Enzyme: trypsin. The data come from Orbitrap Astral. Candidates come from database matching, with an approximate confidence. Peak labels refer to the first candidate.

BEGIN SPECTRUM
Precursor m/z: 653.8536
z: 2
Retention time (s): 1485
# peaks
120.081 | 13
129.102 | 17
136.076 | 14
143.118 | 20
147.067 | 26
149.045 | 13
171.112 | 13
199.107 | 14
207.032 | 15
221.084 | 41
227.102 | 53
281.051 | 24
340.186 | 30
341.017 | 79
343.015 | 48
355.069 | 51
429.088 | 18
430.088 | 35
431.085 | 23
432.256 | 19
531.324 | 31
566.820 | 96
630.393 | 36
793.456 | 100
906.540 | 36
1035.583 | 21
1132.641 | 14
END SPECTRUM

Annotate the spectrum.
432.26 [y4], 531.32 [y5], 630.39 [y6], 793.46 [y7], 906.54 [y8], 1035.58 [y9], 1132.64 [y10], 566.82 [y10^2], 143.12 [int. AV-28], 171.11 [int. AV], 199.11 [int. PE-28], 227.10 [int. PE], 340.19 [int. PEI], 136.08 [immonium Y]

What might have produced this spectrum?
SSPEIYVVSAVR
Estimated probability: 0.99

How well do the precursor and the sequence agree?
The calculated value is m/z 653.8537, and the resulting error is -0.2 ppm.